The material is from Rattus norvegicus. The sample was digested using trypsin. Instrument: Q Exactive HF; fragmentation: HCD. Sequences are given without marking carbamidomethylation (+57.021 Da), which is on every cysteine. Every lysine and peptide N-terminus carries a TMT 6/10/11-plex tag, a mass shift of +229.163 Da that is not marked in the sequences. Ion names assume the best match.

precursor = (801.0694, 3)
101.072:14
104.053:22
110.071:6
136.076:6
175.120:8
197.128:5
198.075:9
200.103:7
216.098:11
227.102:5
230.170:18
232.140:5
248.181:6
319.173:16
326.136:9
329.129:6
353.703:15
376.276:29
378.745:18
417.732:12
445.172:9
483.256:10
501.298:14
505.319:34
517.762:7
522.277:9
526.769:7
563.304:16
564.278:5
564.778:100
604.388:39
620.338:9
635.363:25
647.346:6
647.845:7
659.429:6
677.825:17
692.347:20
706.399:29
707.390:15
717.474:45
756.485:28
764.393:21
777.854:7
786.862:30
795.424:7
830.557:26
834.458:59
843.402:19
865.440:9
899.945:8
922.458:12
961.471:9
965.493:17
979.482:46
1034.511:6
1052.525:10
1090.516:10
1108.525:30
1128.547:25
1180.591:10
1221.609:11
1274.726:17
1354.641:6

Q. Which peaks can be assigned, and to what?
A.
mz,ion
175.120,y1
232.140,y2
319.173,y3
620.338,y6
764.393,y8
865.440,y9
922.458,y10
979.482,y11
1108.525,y12
1221.609,y13
522.277,b2
635.363,b3
706.399,b4
834.458,b5
965.493,b6
1052.525,b7
1180.591,b8
961.471,y11-H2O
1090.516,y12-H2O
1034.511,b7-H2O
216.098,internal GGT
101.072,Imm-Q
104.053,Imm-M
136.076,Imm-Y
230.170,tag ion

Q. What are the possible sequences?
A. EYIAQMSQLEGGTGSSTISGR
Match confidence: secure

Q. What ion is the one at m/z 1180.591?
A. The peak at m/z 1180.591 belongs to b8, i.e. the first 8 residues (EYIAQMSQ), charge 1+.

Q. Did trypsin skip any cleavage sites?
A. Zero.

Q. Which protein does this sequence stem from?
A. Kinase D-interacting substrate of 220 kDa (Kidins220, Q9EQG6), residues 1381 to 1401.

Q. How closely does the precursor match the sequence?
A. The expected m/z is 801.0671, making the error +2.9 ppm.